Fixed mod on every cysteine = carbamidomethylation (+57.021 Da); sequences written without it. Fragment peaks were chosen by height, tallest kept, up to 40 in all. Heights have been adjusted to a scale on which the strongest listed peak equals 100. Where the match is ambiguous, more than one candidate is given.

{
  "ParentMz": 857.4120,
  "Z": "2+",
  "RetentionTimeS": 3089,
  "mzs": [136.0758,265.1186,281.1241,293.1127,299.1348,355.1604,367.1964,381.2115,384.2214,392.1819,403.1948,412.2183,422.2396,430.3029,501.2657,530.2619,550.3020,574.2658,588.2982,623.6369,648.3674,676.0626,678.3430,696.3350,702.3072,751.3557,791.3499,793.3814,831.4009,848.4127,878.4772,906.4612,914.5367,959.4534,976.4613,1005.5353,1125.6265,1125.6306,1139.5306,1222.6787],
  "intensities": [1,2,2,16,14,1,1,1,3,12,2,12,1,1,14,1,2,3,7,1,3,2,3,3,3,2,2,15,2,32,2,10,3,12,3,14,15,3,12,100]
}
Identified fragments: y4 (501.27), y5 (588.30), y6 (751.36), y7 (848.41), y9 (1139.53), b3 (299.13), b4 (412.22), y8-NH3 (959.45), b3-H2O (281.12), a4 (384.22), internal PEQ (355.16), internal PYSPEQ (702.31), Imm-Y (136.08)
Leading candidate: [Formyl]-VGNLYYQPYSPEQK
Posterior probability: 85%
PTMs: formylation on the N-terminus
Molecular formula: C79H112N18O25
Precursor error: +2.8 ppm
Matched intensity: 34%
Bonds covered: 7 of 13
Stretches of unproven order: V1-N3, Y6-Q7, P11-K14

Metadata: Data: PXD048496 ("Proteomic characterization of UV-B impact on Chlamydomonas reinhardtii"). Organism(s): Chlamydomonas reinhardtii. Conditions of this sample: material: cells, membrane-enriched pellet; treatment: control (UV-B blocked); time: 16 h; medium: High Salt Medium. Cleaved with trypsin. Which instrument? Q Exactive HF.